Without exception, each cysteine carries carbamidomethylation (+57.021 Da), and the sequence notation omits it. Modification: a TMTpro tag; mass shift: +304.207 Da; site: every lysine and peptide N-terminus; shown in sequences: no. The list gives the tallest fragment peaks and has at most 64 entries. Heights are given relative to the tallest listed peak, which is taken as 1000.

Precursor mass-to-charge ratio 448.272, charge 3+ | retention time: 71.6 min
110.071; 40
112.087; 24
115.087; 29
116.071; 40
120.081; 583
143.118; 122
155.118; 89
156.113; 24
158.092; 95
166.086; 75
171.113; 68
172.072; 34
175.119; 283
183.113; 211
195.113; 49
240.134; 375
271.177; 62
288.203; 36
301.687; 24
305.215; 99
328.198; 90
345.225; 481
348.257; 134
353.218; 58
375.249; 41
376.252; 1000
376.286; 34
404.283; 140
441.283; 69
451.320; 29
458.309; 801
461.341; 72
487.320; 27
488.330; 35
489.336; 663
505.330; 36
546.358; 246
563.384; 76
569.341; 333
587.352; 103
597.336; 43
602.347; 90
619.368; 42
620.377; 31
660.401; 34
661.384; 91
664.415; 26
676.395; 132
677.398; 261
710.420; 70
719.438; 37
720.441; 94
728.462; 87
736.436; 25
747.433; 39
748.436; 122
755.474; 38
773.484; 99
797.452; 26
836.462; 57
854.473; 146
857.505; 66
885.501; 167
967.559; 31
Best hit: AIGN(-17.03)IELGIR (prob. 0.55); another sequence or form (prob. 0.45)
Peak identities: 112.087 immonium R-NH3, 143.118 int(IG-CO), 158.092 y1-NH3, 171.113 int(IG), 175.119 y1, 271.177 y2-NH3, 288.203 y2, 305.215 whole tag, 328.198 y3-NH3, 345.225 y3, 348.257 a1, 376.252 b1, 441.283 y4-NH3, 458.309 y4, 461.341 a2, 489.336 b2, 546.358 b3, 569.341 y5-H2O, 587.352 y5, 797.452 y7, 836.462 y8-H2O, 854.473 y8, 857.505 a6, 885.501 b6, 967.559 y9

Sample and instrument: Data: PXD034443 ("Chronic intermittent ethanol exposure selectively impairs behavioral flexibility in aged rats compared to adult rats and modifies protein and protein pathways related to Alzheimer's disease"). Organism: Rattus norvegicus. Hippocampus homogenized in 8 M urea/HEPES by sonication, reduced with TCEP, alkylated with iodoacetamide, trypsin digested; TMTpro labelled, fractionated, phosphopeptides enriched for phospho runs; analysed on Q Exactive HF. Sample conditions: material: hippocampus; time: aged (70 weeks old at start); tmt mix: ethanol gavage and water gavage rats; fraction: 7. Enzyme used for proteolysis: trypsin. The data come from Q Exactive HF.